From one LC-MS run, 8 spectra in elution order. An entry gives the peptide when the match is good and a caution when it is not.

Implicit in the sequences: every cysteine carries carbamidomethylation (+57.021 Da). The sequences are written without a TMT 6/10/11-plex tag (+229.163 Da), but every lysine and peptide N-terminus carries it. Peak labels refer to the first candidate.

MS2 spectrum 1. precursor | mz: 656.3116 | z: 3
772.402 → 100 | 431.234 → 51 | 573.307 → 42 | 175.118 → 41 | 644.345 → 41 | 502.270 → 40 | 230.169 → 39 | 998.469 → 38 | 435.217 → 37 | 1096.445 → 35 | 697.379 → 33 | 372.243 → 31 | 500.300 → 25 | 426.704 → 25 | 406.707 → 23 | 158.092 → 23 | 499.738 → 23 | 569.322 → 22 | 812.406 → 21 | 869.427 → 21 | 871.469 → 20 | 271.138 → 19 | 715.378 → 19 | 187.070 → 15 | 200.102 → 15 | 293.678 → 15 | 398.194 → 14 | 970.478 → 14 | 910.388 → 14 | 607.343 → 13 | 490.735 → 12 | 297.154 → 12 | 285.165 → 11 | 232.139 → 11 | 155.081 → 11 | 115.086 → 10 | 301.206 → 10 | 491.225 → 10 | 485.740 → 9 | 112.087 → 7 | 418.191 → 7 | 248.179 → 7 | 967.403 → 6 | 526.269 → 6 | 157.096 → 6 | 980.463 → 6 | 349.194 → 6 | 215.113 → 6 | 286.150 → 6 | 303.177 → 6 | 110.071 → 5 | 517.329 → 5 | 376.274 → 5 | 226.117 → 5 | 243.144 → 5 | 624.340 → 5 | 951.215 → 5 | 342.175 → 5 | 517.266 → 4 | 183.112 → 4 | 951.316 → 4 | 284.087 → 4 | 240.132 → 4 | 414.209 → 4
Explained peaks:
| m/z | ion |
|---|---|
| 175.118 | y(1) |
| 232.139 | y(2) |
| 303.177 | y(3) |
| 431.234 | y(5) |
| 502.270 | y(6) |
| 573.307 | y(7) |
| 644.345 | y(8) |
| 715.378 | y(9) |
| 772.402 | y(10) |
| 871.469 | y(11) |
| 301.206 | b(1) |
| 372.243 | b(2) |
| 500.300 | b(3) |
| 910.388 | b(6) |
| 967.403 | b(7) |
| 1096.445 | b(8) |
| 158.092 | y(1)-NH3 |
| 215.113 | y(2)-NH3 |
| 285.165 | y(3)-H2O |
| 286.150 | y(3)-NH3 |
| 414.209 | y(5)-NH3 |
| 569.322 | b(4)-H3PO4 |
| 697.379 | b(5)-H3PO4 |
| 812.406 | b(6)-H3PO4 |
| 869.427 | b(7)-H3PO4 |
| 998.469 | b(8)-H3PO4 |
| 157.096 | internal-VG |
| 187.070 | internal-GE |
| 200.102 | internal-AQ |
| 271.138 | internal-GAAA |
| 112.087 | imm(R-NH3) |
| 230.169 | intact tag |
Peptide: AAQS[+79.9663]QDGEVGAAAAGAAGR
Conf.: confident, 99%
Modifications: phosphorylation on S4
Chemical formula: C73[13C]4H129N25[15N]O32P
Calculated mass: 1965.9108 Da
Error: +1.1 ppm
Share of listed intensity explained: 71%
Organism: Chlamydomonas reinhardtii
Neutral mass: 1965.913 Da

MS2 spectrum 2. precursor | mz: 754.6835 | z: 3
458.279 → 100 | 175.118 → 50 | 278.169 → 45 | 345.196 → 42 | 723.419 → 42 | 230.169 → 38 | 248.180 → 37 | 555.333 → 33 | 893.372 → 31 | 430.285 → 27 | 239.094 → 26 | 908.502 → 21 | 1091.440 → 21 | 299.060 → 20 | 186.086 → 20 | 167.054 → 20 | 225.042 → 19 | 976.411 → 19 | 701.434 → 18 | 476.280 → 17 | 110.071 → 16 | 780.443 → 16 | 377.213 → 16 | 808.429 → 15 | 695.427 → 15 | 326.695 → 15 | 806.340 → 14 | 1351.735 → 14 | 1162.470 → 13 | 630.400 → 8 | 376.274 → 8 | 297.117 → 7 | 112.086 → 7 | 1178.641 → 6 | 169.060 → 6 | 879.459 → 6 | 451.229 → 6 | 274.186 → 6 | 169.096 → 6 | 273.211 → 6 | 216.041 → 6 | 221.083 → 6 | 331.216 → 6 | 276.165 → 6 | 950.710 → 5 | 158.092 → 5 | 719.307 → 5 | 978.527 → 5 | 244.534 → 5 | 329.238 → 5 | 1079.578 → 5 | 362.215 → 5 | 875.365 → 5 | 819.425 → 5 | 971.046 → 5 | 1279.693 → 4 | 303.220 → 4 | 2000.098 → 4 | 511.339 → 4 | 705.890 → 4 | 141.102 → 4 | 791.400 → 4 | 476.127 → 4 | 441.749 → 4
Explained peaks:
| m/z | ion |
|---|---|
| 175.118 | y(1) |
| 276.165 | y(2) |
| 377.213 | y(3) |
| 476.280 | y(4) |
| 719.307 | y(5) |
| 806.340 | y(6) |
| 893.372 | y(7) |
| 345.196 | b(1) |
| 458.279 | b(2) |
| 555.333 | b(3) |
| 723.419 | b(5) |
| 780.443 | b(6) |
| 908.502 | b(7) |
| 158.092 | y(1)-NH3 |
| 875.365 | y(7)-H2O |
| 976.411 | y(8)-CH4SO |
| 1091.440 | y(9)-CH4SO |
| 1162.470 | y(10)-CH4SO |
| 430.285 | a(2) |
| 695.427 | a(5) |
| 141.102 | internal-PA-CO |
| 169.096 | internal-PA |
| 186.086 | internal-GQ |
| 451.229 | internal-PPAGQ |
| 112.086 | imm(R-NH3) |
| 216.041 | imm(Y(ph)) |
| 230.169 | intact tag |
Peptide: DLPPAGQQADM[+15.9949]SSY[+79.9663]VTTR
Conf.: confident, 98%
Modifications: oxidation on M11 and phosphorylation on Y14
Chemical formula: C89[13C]4H150N24[15N]O36PS
Calculated mass: 2261.0238 Da
Error: +2.1 ppm
Share of listed intensity explained: 60%
Organism: Chlamydomonas reinhardtii
Neutral mass: 2261.029 Da

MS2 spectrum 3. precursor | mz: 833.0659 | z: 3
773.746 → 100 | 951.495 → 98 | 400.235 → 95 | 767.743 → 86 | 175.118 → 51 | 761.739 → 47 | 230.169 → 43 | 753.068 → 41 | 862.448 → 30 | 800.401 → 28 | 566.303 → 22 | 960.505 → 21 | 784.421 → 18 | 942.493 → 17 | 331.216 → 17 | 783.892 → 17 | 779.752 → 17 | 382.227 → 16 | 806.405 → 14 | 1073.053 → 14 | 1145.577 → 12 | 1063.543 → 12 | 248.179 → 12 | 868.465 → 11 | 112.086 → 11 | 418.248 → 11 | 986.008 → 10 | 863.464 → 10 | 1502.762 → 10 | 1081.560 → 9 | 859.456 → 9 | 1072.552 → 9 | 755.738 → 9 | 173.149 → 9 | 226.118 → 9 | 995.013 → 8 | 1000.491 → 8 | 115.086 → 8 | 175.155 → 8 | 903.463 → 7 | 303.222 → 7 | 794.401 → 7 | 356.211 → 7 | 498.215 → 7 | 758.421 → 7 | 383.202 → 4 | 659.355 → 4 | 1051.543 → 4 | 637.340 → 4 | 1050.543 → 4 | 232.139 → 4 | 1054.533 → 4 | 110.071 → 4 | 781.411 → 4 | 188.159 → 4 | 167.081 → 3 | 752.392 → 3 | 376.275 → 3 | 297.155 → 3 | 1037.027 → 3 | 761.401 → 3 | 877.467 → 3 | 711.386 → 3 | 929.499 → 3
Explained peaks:
| m/z | ion |
|---|---|
| 175.118 | y(1) |
| 1000.491 | y(19) 2+ |
| 331.216 | b(1) |
| 498.215 | b(2) |
| 383.202 | y(3)-NH3 |
| 566.303 | y(5)-H3PO4 |
| 637.340 | y(6)-H3PO4 |
| 862.448 | y(8)-H3PO4 |
| 781.411 | y(15)-H3PO4 2+ |
| 859.456 | y(17)-H3PO4 2+ |
| 951.495 | y(19)-H3PO4 2+ |
| 868.465 | b(7)-H3PO4 |
| 303.222 | a(1) |
| 800.401 | prec-H3PO4 3+ |
| 297.155 | internal-PQA |
| 112.086 | imm(R-NH3) |
| 230.169 | intact tag |
Peptide: TS[+79.9663]PSGVQASIGSRPQAPS[+79.9663]PQR
Conf.: tentative, 45%
Not ruled out: TSPSGVQAS[+79.9663]IGSRPQAPS[+79.9663]PQR (doubtful, 25%); TSPSGVQASIGS[+79.9663]RPQAPS[+79.9663]PQR (doubtful, 15%); TSPS[+79.9663]GVQASIGSRPQAPS[+79.9663]PQR (doubtful, 5%)
Organism: Chlamydomonas reinhardtii
Neutral mass: 2496.176 Da

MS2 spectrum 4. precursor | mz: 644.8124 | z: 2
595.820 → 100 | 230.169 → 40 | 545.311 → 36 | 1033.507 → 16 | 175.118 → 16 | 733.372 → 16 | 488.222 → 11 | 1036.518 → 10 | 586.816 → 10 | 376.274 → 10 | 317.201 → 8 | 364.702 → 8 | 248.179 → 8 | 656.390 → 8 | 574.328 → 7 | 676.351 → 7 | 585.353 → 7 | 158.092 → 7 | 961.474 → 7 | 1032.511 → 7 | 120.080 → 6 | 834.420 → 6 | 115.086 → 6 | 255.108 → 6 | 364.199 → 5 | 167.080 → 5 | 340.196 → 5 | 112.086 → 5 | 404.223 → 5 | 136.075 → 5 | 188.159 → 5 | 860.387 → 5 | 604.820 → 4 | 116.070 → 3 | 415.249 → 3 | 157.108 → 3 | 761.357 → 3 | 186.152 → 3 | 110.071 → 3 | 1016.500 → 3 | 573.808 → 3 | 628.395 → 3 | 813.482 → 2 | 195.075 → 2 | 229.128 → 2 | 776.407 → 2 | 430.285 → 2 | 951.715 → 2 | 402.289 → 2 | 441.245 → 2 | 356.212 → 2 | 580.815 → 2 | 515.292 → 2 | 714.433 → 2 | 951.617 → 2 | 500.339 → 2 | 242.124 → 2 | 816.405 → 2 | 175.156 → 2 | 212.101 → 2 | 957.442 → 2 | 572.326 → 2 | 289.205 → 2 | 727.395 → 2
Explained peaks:
| m/z | ion |
|---|---|
| 175.118 | y(1) |
| 317.201 | b(1) |
| 430.285 | b(2) |
| 545.311 | b(3) |
| 676.351 | b(4) |
| 733.372 | b(5) |
| 834.420 | b(6) |
| 157.108 | y(1)-H2O |
| 158.092 | y(1)-NH3 |
| 515.292 | y(5)-H3PO4 |
| 761.357 | y(7)-H3PO4 |
| 816.405 | b(6)-H2O |
| 289.205 | a(1) |
| 402.289 | a(2) |
| 595.820 | prec-H3PO4 2+ |
| 112.086 | imm(R-NH3) |
| 230.169 | intact tag |
Peptide: SIDMGTLS[+79.9663]R
Conf.: confident, 98%
Modifications: phosphorylation on S8
Chemical formula: C47[13C]4H91N13[15N]O20PS
Calculated mass: 1287.6097 Da
Error: +0.4 ppm
Share of listed intensity explained: 53%
Organism: Chlamydomonas reinhardtii
Neutral mass: 1287.610 Da

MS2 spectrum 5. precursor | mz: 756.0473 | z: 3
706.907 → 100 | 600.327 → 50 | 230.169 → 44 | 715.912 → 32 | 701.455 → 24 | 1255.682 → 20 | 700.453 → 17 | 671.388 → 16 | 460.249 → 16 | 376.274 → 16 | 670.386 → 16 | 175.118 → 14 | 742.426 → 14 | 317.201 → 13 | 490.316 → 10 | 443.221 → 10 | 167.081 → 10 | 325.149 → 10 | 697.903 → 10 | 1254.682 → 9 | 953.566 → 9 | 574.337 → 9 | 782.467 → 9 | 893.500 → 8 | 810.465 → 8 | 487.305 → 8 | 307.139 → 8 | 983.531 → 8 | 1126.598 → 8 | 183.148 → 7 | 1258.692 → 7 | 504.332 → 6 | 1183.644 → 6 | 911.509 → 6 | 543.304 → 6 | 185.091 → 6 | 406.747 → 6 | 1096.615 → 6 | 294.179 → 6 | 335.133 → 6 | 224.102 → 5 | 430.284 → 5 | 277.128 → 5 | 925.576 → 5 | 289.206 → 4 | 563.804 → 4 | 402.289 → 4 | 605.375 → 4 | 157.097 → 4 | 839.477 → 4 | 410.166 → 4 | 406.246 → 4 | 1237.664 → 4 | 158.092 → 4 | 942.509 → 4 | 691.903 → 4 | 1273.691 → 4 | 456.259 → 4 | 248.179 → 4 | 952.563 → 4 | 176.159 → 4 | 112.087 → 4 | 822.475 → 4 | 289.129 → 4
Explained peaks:
| m/z | ion |
|---|---|
| 376.274 | y(1) |
| 504.332 | y(2) |
| 605.375 | y(3) |
| 543.304 | b(5) |
| 600.327 | b(6) |
| 810.465 | b(8) |
| 911.509 | b(9) |
| 487.305 | y(2)-NH3 |
| 942.509 | y(8)-H3PO4 |
| 1126.598 | y(10)-H3PO4 |
| 563.804 | y(10)-H3PO4 2+ |
| 893.500 | b(9)-H2O |
| 782.467 | a(8) |
| 230.169 | intact tag |
Peptide: AAGGGGPITMPSGGGS[+79.9663]PTQK
Conf.: leaning, 80%
Not ruled out: AAGGGGPITMPS[+79.9663]GGGSPTQK (doubtful, 5%)
Organism: Chlamydomonas reinhardtii
Neutral mass: 2265.120 Da

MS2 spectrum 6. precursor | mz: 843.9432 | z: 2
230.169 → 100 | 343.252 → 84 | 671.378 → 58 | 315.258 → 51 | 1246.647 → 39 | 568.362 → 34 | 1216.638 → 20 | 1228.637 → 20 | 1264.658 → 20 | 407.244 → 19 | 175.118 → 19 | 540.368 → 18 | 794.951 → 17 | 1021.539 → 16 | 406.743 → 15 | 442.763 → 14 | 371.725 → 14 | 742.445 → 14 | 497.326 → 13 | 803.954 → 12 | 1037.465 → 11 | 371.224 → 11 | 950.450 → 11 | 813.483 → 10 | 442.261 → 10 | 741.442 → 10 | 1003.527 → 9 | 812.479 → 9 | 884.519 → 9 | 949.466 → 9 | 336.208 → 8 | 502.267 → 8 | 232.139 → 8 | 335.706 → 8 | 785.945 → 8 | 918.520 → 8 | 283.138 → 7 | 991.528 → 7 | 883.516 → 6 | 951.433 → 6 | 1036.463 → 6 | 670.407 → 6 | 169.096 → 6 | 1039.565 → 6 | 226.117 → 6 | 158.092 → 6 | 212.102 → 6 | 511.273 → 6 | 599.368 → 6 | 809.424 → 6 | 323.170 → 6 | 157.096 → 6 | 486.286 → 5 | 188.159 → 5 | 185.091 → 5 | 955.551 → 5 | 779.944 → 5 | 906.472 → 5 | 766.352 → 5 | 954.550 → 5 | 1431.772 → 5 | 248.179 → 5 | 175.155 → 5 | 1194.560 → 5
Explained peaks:
| m/z | ion |
|---|---|
| 175.118 | y(1) |
| 671.378 | y(7) |
| 343.252 | b(1) |
| 497.326 | b(3) |
| 568.362 | b(4) |
| 158.092 | y(1)-NH3 |
| 1021.539 | y(11)-H3PO4 |
| 511.273 | y(11)-H3PO4 2+ |
| 1246.647 | y(14)-H3PO4 |
| 918.520 | b(8)-H3PO4 |
| 315.258 | a(1) |
| 540.368 | a(4) |
| 794.951 | prec-H3PO4 2+ |
| 212.102 | internal-PGG |
| 226.117 | internal-PGA |
| 283.138 | internal-PGGA |
| 323.170 | internal-PGAP |
| 230.169 | intact tag |
Peptide: LPGAPPSS[+79.9663]PGGALTR
Conf.: leaning, 75%
Not ruled out: LPGAPPS[+79.9663]SPGGALTR (doubtful, 10%)
Organism: Chlamydomonas reinhardtii
Neutral mass: 1685.872 Da

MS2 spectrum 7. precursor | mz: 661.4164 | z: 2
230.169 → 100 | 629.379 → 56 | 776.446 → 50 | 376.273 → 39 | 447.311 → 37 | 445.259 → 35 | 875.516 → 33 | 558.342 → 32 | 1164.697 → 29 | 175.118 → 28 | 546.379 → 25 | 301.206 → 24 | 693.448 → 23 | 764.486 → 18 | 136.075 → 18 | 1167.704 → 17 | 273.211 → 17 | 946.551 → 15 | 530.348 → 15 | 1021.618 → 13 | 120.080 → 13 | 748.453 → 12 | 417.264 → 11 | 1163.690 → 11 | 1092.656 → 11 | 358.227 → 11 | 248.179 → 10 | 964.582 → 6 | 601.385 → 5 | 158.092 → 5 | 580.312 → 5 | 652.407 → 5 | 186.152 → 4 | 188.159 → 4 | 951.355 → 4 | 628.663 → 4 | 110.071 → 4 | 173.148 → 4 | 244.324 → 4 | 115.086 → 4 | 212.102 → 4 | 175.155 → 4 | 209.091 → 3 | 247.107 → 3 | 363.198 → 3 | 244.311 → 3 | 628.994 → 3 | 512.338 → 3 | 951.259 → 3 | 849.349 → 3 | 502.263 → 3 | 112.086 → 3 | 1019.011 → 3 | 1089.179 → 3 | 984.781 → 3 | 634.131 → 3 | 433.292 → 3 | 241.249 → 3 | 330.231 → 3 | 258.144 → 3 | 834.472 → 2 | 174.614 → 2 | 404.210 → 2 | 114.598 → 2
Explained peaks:
| m/z | ion |
|---|---|
| 376.273 | y(1) |
| 447.311 | y(2) |
| 546.379 | y(3) |
| 693.448 | y(4) |
| 764.486 | y(5) |
| 1021.618 | y(8) |
| 301.206 | b(1) |
| 358.227 | b(2) |
| 445.259 | b(3) |
| 558.342 | b(4) |
| 629.379 | b(5) |
| 776.446 | b(6) |
| 875.516 | b(7) |
| 946.551 | b(8) |
| 273.211 | a(1) |
| 330.231 | a(2) |
| 417.264 | a(3) |
| 530.348 | a(4) |
| 601.385 | a(5) |
| 748.453 | a(6) |
| 652.407 | prec-H2O 2+ |
| 258.144 | internal-GSL |
| 120.080 | imm(F) |
| 230.169 | intact tag |
Peptide: AGSLAFVAK
Conf.: confident, 99%
Modifications: only the fixed ones
Chemical formula: C56[13C]8H106N12[15N]2O15
Calculated mass: 1320.8171 Da
Error: +0.9 ppm
Share of listed intensity explained: 71%
Neutral mass: 1320.818 Da

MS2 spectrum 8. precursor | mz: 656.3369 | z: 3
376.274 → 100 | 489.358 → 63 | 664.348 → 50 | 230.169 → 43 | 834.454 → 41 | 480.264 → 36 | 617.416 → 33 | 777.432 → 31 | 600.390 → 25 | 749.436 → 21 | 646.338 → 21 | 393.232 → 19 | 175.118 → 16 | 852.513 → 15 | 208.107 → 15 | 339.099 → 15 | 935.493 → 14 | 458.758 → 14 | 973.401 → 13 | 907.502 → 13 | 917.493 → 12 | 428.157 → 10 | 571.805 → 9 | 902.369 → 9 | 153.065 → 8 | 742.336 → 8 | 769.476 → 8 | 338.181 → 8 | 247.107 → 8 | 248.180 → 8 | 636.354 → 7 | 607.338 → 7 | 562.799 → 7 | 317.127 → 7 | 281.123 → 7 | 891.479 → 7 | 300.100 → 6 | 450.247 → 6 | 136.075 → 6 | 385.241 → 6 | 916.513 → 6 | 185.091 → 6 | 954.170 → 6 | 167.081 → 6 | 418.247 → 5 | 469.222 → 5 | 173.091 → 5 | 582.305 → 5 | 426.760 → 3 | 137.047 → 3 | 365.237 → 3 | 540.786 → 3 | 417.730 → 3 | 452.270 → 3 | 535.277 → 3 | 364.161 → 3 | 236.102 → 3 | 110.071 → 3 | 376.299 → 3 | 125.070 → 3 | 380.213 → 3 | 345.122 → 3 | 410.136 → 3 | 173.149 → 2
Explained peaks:
| m/z | ion |
|---|---|
| 376.274 | y(1) |
| 489.358 | y(2) |
| 617.416 | y(3) |
| 393.232 | b(1) |
| 480.264 | b(2) |
| 664.348 | b(4) |
| 777.432 | b(5) |
| 834.454 | b(6) |
| 935.493 | b(7) |
| 600.390 | y(3)-NH3 |
| 646.338 | b(4)-H2O |
| 917.493 | b(7)-H2O |
| 365.237 | a(1) |
| 452.270 | a(2) |
| 636.354 | a(4) |
| 749.436 | a(5) |
| 907.502 | a(7) |
| 167.081 | internal-SP-H2O |
| 185.091 | internal-SP |
| 136.075 | imm(Y) |
| 230.169 | intact tag |
Peptide: YSPSLGTTS[+79.9663]M[+15.9949]QLK
Conf.: leaning, 65%
Not ruled out: YSPSLGTT[+79.9663]SM[+15.9949]QLK (doubtful, 30%)
Organism: Chlamydomonas reinhardtii
Neutral mass: 1965.989 Da

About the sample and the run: The sample analysed here came from Chlamydomonas reinhardtii. The study asks how the kinase CDKL5 (LF5) is activated by LF2 and how its loss changes cilia in Chlamydomonas. Purified flagella from wild type and lf5 mutant cells, along with CDKL5 mutant and rescued strains, were compared by TMT-labelled proteomics and phosphoproteomics. Each run holds a TMT mix of several strains. Experimental condition: method: TMT 6-plex, Q Exactive Plus. The proteins had been digested by trypsin. The technique used to fragment the peptides was HCD.